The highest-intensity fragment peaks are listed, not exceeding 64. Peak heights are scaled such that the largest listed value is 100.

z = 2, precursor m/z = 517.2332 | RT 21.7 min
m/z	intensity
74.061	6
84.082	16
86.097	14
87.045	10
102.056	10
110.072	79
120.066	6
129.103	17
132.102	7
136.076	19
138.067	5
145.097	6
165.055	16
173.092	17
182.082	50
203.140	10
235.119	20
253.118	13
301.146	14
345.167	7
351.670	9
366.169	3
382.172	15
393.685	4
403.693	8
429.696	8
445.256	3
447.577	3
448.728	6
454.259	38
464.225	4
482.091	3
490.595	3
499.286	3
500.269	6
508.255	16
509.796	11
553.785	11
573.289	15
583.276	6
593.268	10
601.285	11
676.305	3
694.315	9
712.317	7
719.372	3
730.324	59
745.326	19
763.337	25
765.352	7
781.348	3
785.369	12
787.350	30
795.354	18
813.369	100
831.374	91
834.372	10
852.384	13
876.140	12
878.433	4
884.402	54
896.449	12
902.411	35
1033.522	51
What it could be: {"HPETGTGTAY": 0.90}
Chemical formula: C44H64N12O17
Theoretical neutral mass: 1032.4512 Da
Precursor error: +0.6 ppm
Cleavages seen: 3 of 9
Source protein: Serine/threonine-protein kinase MRCK gamma (CDC42BPG, Q6DT37)
Observed mass: 1032.452 Da
Residues whose order the peaks leave open: H1-P2, E3-T8
Labelled peaks:
| m/z | ion |
|---|---|
| 182.082 | y(1) |
| 253.118 | y(2) |
| 235.119 | b(2) |
| 781.348 | b(8) |
| 852.384 | b(9) |
| 763.337 | b(8)-H2O |
| 382.172 | b(8)-H2O++ |
| 834.372 | b(9)-H2O |
| 74.061 | immonium T |
| 102.056 | immonium E |
| 110.072 | immonium H |
| 136.076 | immonium Y |

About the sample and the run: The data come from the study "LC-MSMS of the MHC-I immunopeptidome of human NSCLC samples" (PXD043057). The sample derives from Homo sapiens. Experimental condition: material: lung tumor tissue; clinical group: non-small cell lung carcinoma; extract: MHC class I immunoprecipitation (W6/32), eluted peptides. There was no protease digestion in this experiment. The mass spectrometer was orbitrap.